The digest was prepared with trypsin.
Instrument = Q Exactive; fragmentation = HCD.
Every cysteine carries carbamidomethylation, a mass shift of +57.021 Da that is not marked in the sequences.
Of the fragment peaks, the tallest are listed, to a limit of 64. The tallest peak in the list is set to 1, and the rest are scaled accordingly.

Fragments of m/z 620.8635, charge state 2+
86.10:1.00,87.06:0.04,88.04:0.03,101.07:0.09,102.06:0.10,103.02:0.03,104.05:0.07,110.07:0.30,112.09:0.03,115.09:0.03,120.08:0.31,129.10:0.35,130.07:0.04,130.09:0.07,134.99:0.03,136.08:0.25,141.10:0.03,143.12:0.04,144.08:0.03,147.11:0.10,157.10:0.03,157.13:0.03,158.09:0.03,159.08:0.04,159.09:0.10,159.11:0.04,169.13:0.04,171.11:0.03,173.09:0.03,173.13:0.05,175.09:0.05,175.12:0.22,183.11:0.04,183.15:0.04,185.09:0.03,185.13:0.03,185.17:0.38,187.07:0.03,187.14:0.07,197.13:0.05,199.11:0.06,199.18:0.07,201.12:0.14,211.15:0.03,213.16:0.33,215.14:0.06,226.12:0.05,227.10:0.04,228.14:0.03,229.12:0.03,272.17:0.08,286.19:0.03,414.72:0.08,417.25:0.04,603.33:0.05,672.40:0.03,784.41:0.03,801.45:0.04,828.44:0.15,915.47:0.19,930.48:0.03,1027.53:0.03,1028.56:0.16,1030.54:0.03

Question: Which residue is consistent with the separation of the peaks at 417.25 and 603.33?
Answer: A residue mass of 186.08, that of tryptophan (W), matches the observed gap of 186.08.

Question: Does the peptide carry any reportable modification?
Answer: None.

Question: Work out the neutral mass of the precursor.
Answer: The m/z less the proton mass (1.00728), all multiplied by 2, is 1239.712 Da.

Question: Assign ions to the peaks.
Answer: 86.10 immonium L/I; 185.17 a2; 213.16 b2; 175.12 y1; 915.47 y7; 1028.56 y8; 828.44 y6; 201.12 internal IS; 102.06 immonium E; 159.09 immonium W; 101.07 immonium Q; 414.72 y6^2; 226.12 internal PQ; 173.13 internal IS-28; 603.33 y4; 183.11 internal IS-18; 417.25 y3; 157.10 internal SP-28; 158.09 y1-17; 112.09 immonium R-17; 185.09 internal SP

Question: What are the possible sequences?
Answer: VLISPQWIER
ID confidence: 90%

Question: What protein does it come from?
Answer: PRC-barrel domain protein (KsCSTR_04220, Q1PXQ6, Kuenenia stuttgartiensis), residues 175 to 184.

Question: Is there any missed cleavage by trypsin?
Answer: None were missed.